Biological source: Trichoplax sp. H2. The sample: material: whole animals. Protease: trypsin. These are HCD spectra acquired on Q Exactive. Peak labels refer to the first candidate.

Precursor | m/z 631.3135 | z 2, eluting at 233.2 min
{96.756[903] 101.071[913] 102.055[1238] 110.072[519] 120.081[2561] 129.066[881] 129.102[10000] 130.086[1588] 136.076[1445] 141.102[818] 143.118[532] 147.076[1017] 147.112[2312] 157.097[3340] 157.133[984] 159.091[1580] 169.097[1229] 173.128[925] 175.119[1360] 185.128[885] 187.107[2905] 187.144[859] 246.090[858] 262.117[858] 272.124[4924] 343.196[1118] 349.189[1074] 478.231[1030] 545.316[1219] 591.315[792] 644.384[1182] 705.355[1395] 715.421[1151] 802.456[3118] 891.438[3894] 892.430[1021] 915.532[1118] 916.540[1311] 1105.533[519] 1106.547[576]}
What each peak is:
129.102 → a2
272.124 → b3
891.438 → y7
157.097 → b2
147.112 → y1
130.086 → y1-NH3
159.091 → imm(W)
705.355 → y6
102.055 → imm(E)
349.189 → y3
478.231 → y4
591.315 → y5
1105.533 → y9
Candidates, best first:
  GVDVWNLEAMK	99%
Elemental formula: C56H88N14O17S; Monoisotopic mass: 1260.6173 Da; Share of listed intensity explained: 51%; Measured neutral mass: 1260.612 Da; Stretches of unproven order: G1-V2, A9-M10